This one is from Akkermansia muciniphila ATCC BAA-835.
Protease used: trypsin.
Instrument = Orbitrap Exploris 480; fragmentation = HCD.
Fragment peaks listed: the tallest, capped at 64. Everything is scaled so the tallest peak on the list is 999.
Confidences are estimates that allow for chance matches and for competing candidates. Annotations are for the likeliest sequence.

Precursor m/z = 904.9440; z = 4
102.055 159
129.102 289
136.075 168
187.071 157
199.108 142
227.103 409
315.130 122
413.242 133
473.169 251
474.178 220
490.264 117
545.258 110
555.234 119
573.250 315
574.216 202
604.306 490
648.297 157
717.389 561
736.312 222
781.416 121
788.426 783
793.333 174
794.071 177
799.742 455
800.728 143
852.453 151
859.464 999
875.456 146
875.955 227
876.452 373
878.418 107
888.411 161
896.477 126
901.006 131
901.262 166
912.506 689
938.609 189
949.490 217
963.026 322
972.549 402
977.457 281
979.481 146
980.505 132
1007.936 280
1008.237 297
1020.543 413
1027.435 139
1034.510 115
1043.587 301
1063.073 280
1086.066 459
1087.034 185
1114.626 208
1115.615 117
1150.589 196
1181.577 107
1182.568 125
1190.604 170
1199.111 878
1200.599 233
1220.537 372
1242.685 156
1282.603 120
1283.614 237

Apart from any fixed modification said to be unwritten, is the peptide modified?
No.

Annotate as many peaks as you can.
{"Imm-E": 102.055, "y_1-H2O": 129.102, "Imm-Y": 136.075, "int. GE": 187.071, "int. TP": 199.108, "int. EP": 227.103, "int. AGGE": 315.130, "int. PEMD": 473.169, "b_5": 474.178, "y_5": 490.264, "a_6": 545.258, "b_6-H2O": 555.234, "b_6": 573.250, "int. PEMDT": 574.216, "y_6": 604.306, "y_7": 717.389, "b_7": 736.312, "y_8": 788.426, "b_8": 793.333, "y_23³⁺": 799.742, "y_9": 859.464, "b_9-H2O": 888.411, "y_18²⁺": 912.506, "y_19²⁺": 963.026, "y_10": 972.549, "b_10": 977.457, "y_20²⁺": 1020.543, "y_11": 1043.587, "y_21²⁺": 1086.066, "y_12": 1114.626, "y_22²⁺": 1150.589, "y_35³⁺": 1182.568, "y_23-NH3²⁺": 1190.604, "y_23²⁺": 1199.111, "b_13": 1220.537, "y_13": 1242.685, "y_25-NH3²⁺": 1283.614}

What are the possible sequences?
ASGEEVYGLAGGEPEMDTPENIKQAAIAALNNGATK (very strong, 99%)

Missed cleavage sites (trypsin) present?
The count is 1, after K23.

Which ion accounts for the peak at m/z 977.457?
Peak at m/z 977.457, assigned b_10: the first 10 residues (ASGEEVYGLA), charge 1+.